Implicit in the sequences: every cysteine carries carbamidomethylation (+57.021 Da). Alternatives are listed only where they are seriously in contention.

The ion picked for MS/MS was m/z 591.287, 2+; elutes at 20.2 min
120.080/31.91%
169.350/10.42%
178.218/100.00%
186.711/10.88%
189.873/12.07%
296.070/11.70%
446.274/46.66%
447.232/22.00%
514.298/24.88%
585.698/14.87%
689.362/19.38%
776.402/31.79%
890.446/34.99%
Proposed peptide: SGFNSK(+114.04)SGQR (prob. 90%)
Modifications: a diglycine remnant of ubiquitin on K6
Intensity explained: 38%
Backbone bonds with an ion: 4 of 9
Protein match: Heterogeneous nuclear ribonucleoproteins C1/C2 (HNRNPC, P07910)
Taxon: Homo sapiens
Neutral mass: 1180.559 Da
Identified fragments:
| m/z | ion |
|---|---|
| 447.232 | y4 |
| 689.362 | y5 |
| 776.402 | y6 |
| 890.446 | y7 |
| 120.080 | Imm-F |

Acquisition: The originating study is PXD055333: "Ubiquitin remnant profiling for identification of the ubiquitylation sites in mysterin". Derived from Homo sapiens. Sample conditions: strain: HEK293T; material: cells; genotype: mysterin RING finger and ATPase mutant (H4014N/K2426A/K2775A) overexpression; extract: K-ε-GG ubiquitin remnant peptide enrichment. Digestion protease: trypsin. Precursors were fragmented using HCD; instrument: Orbitrap Fusion Lumos.